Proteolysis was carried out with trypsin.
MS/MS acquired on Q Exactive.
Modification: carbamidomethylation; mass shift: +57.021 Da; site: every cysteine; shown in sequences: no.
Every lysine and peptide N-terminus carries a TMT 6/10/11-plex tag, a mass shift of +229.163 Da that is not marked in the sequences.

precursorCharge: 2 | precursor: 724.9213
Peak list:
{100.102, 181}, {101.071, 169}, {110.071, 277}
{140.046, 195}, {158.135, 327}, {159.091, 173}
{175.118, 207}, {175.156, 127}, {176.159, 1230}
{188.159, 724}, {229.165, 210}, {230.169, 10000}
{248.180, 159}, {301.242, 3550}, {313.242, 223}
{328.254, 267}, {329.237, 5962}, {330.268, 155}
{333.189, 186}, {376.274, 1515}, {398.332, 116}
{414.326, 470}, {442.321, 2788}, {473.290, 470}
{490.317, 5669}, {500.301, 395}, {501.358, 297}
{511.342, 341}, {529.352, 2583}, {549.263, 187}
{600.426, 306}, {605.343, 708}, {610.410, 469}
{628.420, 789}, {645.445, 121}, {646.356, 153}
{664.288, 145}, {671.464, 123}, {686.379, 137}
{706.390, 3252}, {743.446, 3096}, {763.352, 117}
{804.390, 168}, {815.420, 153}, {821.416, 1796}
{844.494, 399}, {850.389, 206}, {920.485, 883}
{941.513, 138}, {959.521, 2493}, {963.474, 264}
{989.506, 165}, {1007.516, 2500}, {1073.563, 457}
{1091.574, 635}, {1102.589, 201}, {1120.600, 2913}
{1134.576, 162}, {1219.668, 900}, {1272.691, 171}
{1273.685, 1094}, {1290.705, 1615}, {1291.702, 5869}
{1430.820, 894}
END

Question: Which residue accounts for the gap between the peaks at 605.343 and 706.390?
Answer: The peaks are 101.047 apart, matching threonine (T) with residue mass 101.048.

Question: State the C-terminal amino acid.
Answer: K (lysine).

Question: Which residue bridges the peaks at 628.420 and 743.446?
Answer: The step is 115.026; aspartate (D) has residue mass 115.027 and matches it.

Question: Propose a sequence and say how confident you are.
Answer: VLSVDTDNK - near certain

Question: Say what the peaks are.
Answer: 376.274 [y1]; 490.317 [y2]; 605.343 [y3]; 706.390 [y4]; 821.416 [y5]; 920.485 [y6]; 1007.516 [y7]; 1120.600 [y8]; 329.237 [b1]; 442.321 [b2]; 529.352 [b3]; 628.420 [b4]; 743.446 [b5]; 844.494 [b6]; 959.521 [b7]; 1073.563 [b8]; 473.290 [y2-NH3]; 804.390 [y5-NH3]; 989.506 [y7-H2O]; 1102.589 [y8-H2O]; 511.342 [b3-H2O]; 610.410 [b4-H2O]; 941.513 [b7-H2O]; 301.242 [a1]; 414.326 [a2]; 501.358 [a3]; 600.426 [a4]; 230.169 [tag ion]